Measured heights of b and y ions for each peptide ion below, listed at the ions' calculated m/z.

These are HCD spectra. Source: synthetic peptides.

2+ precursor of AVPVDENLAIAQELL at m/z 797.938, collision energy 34
[132.102] 60 "y1+" | [171.113] 55 "b2+" | [245.186] 100 "y2+" | [268.166] 24 "b3+"
[367.234] 8 "b4+" | [374.229] 18 "y3+" | [502.287] 10 "y4+" | [573.324] 10 "y5+"
[611.304] 10 "b6+" | [725.346] 8 "b7+" | [838.430] 22 "b8+" | [909.468] 39 "b9+"
[1022.552] 24 "b10+" | [1093.589] 9 "b11+" | [1350.690] 6 "b13+"

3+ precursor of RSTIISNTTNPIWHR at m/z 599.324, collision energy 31
[175.119] 14 "y1+" | [286.182] 4 "b5++" | [312.178] 11 "y2+" | [329.698] 2 "b6++"
[345.188] 2 "b3+" | [354.701] 35 "y5++" | [411.722] 6 "y6++" | [437.243] 12 "b8++"
[458.272] 24 "b4+" | [462.246] 5 "y7++" | [498.257] 39 "y3+" | [512.770] 4 "y8++"
[571.356] 39 "b5+" | [593.315] 4 "b11++" | [611.341] 12 "y4+" | [658.388] 17 "b6+"
[708.394] 100 "y5+" | [772.431] 31 "b7+" | [822.437] 42 "y6+" | [873.479] 13 "b8+"
[923.485] 17 "y7+" | [974.527] 12 "b9+" | [1024.532] 4 "y8+" | [1088.569] 18 "b10+"
[1225.607] 1 "y10+"

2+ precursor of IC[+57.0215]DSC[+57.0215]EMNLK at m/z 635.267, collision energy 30
[147.113] 19 "y1+" | [260.197] 6 "y2+" | [274.122] 33 "b2+" | [374.240] 10 "y3+"
[389.149] 5 "b3+" | [505.280] 13 "y4+" | [578.725] 30 "y9++" | [634.323] 6 "y5+"
[794.354] 20 "y6+" | [881.386] 52 "y7+" | [996.412] 100 "y8+" | [1156.443] 54 "y9+"

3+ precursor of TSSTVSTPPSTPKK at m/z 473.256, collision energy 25
[147.113] 4 "y1+" | [189.087] 27 "b2+" | [275.208] 1 "y2+" | [276.119] 1 "b3+"
[329.200] 2 "y6++" | [372.261] 5 "y3+" | [377.167] 2 "b4+" | [377.727] 100 "y7++"
[428.250] 5 "y8++" | [471.766] 7 "y9++" | [473.308] 2 "y4+" | [476.235] 5 "b5+"
[521.301] 10 "y10++" | [560.340] 5 "y5+" | [563.267] 1 "b6+" | [571.824] 7 "y11++"
[615.340] 35 "y12++" | [636.328] 1 "b13++" | [657.393] 43 "y6+" | [658.856] 12 "y13++"
[664.315] 2 "b7+" | [754.446] 43 "y7+" | [761.368] 1 "b8+" | [855.493] 5 "y8+"
[858.420] 1 "b9+" | [942.525] 11 "y9+" | [1041.594] 2 "y10+"

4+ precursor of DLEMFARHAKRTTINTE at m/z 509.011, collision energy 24
[148.060] 59 "y1+" | [229.118] 25 "b2+" | [249.108] 14 "y2+" | [358.161] 5 "b3+"
[466.592] 3 "y12+++" | [557.631] 7 "b14+++" | [559.295] 5 "y14+++" | [595.646] 66 "b15+++"
[602.309] 46 "y15+++" | [629.328] 100 "b16+++" | [640.004] 5 "y16+++" | [779.401] 5 "b13++"
[834.432] 3 "y7+" | [892.965] 4 "b15++"

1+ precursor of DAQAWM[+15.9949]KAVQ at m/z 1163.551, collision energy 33
[147.076] 9 "y1+" | [187.071] 4 "b2+" | [246.145] 7 "y2+" | [315.130] 46 "b3+"
[317.182] 2 "y3+" | [386.167] 100 "b4+" | [445.277] 55 "y4+" | [572.246] 43 "b5+"
[592.312] 16 "y5+" | [719.282] 23 "b6+" | [778.392] 9 "y6+" | [847.377] 6 "b7+"
[849.429] 4 "y7+" | [918.414] 45 "b8+" | [1017.482] 23 "b9+"